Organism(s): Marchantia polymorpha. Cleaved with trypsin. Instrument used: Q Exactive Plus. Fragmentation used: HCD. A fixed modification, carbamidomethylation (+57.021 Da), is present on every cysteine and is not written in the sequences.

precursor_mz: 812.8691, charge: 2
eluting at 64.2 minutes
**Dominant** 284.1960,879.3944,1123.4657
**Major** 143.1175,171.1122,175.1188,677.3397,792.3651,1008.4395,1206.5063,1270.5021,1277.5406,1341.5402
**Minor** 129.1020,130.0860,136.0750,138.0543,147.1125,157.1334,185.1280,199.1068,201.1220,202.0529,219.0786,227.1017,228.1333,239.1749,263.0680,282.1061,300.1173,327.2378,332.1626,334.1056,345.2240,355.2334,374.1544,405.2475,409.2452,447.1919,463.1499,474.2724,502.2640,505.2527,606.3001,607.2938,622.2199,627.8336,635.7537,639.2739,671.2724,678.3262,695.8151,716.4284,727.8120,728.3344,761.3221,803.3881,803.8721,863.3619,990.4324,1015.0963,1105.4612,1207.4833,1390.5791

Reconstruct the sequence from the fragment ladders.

A neutral mass of 1623.724 Da follows from the precursor at m/z 812.8691 with charge 2+.

Here is the y series, read from the C-terminus and starting from water plus a proton (19.018):
y1 175.1188: +156.1010 = R
y3 345.2240: +170.1052 = a gap that may be A + V, or G + L/I (this step gives no order)
y4 505.2527: +160.0287 = C(+57.02)
y5 606.3001: +101.0474 = T
y6 677.3397: +71.0396 = A
y7 792.3651: +115.0254 = maybe D
y8 879.3944: +87.0293 = S
y9 1008.4395: +129.0451 = E
y10 1123.4657: +115.0262 = D
y11 1270.5021: +147.0364 = M(+15.99)
y12 1341.5402: +71.0381 = A
What is left from the last y ion to MH+: 283.19 = a stretch of undetermined residues

Starting from a proton (1.007), the b series reads from the N-terminus:
b2 171.1122: +170.1049 = a gap that may be A + V, or G + L/I (this step gives no order)
b3 284.1960: +113.0838 = L/I
b4 355.2334: +71.0374 = A
b5 502.2640: +147.0306 = M(+15.99)

Together the steps give [170.1049]LAM[Oxidation]DES[115.0254]ATC[170.1052]R, with each open stretch written as its mass. Read L as L or I.

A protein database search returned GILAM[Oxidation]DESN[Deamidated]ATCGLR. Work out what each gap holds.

170.1049 = GI (calculated 170.106)
115.0254 = N[Deamidated] (calculated 115.027)
170.1052 = GL (calculated 170.106)
Peptide mass: 1623.723 Da (calculated).

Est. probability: 0.98
Interpreted peaks:
* 175.1188 = y1
* 345.2240 = y3
* 505.2527 = y4
* 606.3001 = y5
* 677.3397 = y6
* 792.3651 = y7
* 879.3944 = y8
* 1008.4395 = y9
* 1123.4657 = y10
* 1270.5021 = y11
* 635.7537 = y11^2+
* 1341.5402 = y12
* 671.2724 = y12^2+
* 727.8120 = y13^2+
* 171.1122 = b2
* 284.1960 = b3
* 355.2334 = b4
* 502.2640 = b5
* 990.4324 = y9-18
* 1105.4612 = y10-18
* 1206.5063 = y11-64
* 1277.5406 = y12-64
* 639.2739 = y12-64^2+
* 695.8151 = y13-64^2+
* 143.1175 = a2
* 327.2378 = a4
* 474.2724 = a5
* 157.1334 = LA-28 internal
* 185.1280 = LA internal
* 219.0786 = AM[Oxidation] internal
* 263.0680 = M[Oxidation]D internal
* 332.1626 = LAM[Oxidation] internal
* 334.1056 = AM[Oxidation]D internal
* 447.1919 = LAM[Oxidation]D internal
* 463.1499 = AM[Oxidation]DE internal